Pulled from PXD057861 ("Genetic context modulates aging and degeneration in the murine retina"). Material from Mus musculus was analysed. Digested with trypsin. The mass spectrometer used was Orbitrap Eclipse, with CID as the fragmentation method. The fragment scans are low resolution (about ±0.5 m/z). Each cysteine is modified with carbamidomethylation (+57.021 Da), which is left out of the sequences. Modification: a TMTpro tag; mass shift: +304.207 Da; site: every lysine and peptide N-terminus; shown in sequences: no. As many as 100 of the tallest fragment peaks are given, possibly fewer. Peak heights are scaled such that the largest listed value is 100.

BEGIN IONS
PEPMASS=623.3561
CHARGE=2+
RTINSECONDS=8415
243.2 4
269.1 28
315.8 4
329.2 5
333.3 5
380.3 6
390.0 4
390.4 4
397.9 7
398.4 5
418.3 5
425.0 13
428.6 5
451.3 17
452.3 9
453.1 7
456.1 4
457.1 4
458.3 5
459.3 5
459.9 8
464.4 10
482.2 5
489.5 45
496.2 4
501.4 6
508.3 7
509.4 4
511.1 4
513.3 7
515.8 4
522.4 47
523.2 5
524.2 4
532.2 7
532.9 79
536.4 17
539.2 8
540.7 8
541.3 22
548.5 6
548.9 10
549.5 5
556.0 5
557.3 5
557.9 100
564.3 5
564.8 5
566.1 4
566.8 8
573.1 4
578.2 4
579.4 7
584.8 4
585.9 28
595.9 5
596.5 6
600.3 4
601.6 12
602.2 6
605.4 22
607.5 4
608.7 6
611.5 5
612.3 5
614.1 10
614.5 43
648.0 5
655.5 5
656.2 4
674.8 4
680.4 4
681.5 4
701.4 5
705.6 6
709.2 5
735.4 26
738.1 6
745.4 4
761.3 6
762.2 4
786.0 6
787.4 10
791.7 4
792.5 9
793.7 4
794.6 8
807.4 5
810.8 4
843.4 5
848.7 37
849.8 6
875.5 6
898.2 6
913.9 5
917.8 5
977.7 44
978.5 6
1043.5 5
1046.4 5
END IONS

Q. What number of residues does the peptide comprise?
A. It contains 8 residues.

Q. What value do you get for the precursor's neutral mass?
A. The calculation (m/z − 1.00728) × 2 returns 1244.698 Da.

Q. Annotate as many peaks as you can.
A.
269.1: y2
605.4: b3-NH3
614.5: precursor-H2O++
735.4: b4
794.6: y7
848.7: b5
849.8: b5 isotope
977.7: b6
978.5: b6 isotope

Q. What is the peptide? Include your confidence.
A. FGLLLESY
Match probability: 95%

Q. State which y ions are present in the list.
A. y2 and y7.

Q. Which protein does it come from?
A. Phosphatidylinositol 4,5-bisphosphate 3-kinase catalytic subunit alpha isoform (Pik3ca, P42337), residues 684 to 691.

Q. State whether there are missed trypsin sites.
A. None present.

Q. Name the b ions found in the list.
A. b4, b5 and b6.